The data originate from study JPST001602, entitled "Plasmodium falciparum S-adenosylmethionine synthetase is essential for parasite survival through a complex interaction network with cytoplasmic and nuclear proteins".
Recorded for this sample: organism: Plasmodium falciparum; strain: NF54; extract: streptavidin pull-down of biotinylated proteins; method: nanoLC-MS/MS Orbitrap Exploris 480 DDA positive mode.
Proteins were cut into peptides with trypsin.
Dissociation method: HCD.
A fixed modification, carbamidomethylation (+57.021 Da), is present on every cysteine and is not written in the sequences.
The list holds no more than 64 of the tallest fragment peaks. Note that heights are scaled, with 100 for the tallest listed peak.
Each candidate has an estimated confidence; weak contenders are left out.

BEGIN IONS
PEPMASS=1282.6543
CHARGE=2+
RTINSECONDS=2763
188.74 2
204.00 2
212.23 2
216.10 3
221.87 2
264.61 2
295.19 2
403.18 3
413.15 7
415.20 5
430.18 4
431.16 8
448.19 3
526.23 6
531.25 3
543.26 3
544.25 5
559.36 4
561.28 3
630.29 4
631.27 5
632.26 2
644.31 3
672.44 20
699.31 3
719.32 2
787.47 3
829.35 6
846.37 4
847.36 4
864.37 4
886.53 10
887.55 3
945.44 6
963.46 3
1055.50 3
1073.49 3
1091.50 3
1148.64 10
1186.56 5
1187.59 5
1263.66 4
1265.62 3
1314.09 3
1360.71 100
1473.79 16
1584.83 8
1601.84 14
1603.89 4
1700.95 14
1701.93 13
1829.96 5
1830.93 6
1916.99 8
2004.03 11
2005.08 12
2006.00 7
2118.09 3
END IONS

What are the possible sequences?
QSMTLSSEVQIPDFDVDLGTILR
Confidence in the match: confident
Other possibilities: none close

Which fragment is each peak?
ion	m/z
y(5)	559.36
y(6)	672.44
y(7)	787.47
y(8)	886.53
y(10)	1148.64
y(11)	1263.66
y(12)	1360.71
y(13)	1473.79
y(14)	1601.84
y(15)	1700.95
y(16)	1829.96
y(17)	1916.99
y(18)	2004.03
b(2)	216.10
b(4)	448.19
b(5)	561.28
b(8)	864.37
b(9)	963.46
b(10)	1091.50
y(14)-NH3	1584.83
b(4)-H2O	430.18
b(4)-NH3	431.16
b(5)-H2O	543.26
b(5)-NH3	544.25
b(6)-H2O	630.29
b(6)-NH3	631.27
b(8)-H2O	846.37
b(8)-NH3	847.36
b(9)-H2O	945.44
b(10)-H2O	1073.49
b(11)-H2O	1186.56
internal SSEV	403.18

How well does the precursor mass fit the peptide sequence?
The theoretical m/z is 1282.6493, which gives an error of +3.9 ppm.

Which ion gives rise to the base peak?
The m/z 1360.71 peak is y(12), meaning the last 12 residues (PDFDVDLGTILR), charge 1+.